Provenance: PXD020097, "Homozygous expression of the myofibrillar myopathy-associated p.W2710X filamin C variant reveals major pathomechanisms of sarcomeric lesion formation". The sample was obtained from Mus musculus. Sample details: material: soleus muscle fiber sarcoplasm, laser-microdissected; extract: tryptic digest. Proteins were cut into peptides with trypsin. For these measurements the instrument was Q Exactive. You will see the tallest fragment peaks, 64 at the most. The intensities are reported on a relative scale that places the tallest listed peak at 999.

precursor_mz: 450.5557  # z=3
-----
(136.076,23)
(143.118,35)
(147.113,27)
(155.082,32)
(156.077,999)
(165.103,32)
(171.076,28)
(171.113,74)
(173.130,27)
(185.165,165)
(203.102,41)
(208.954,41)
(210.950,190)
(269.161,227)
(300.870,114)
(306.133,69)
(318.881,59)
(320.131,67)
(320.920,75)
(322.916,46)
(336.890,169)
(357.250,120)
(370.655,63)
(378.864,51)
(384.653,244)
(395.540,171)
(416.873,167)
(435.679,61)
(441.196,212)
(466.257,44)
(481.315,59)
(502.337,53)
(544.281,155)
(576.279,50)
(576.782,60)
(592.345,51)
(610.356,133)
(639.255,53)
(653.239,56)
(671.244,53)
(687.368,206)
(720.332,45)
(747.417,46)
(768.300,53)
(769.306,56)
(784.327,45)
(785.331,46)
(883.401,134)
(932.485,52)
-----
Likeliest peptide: TPGAM[+15.9949]EHELVLH [0.80]; TP[+15.9949]GAMEHELVLH [0.15]
Precursor neutral mass: 1348.645 Da
Peak assignments for the leading candidate:
* 156.077 = y1
* 171.113 = a2
* 269.161 = y2
* 370.655 = b7^2
* 416.873 = y11^3
* 481.315 = y4
* 544.281 = y10-CH4SO^2
* 576.279 = y10^2
* 576.782 = y10^2+i
* 592.345 = y5-H2O
* 610.356 = y5
* 639.255 = int PGAM[+15.9949]EH
* 747.417 = y6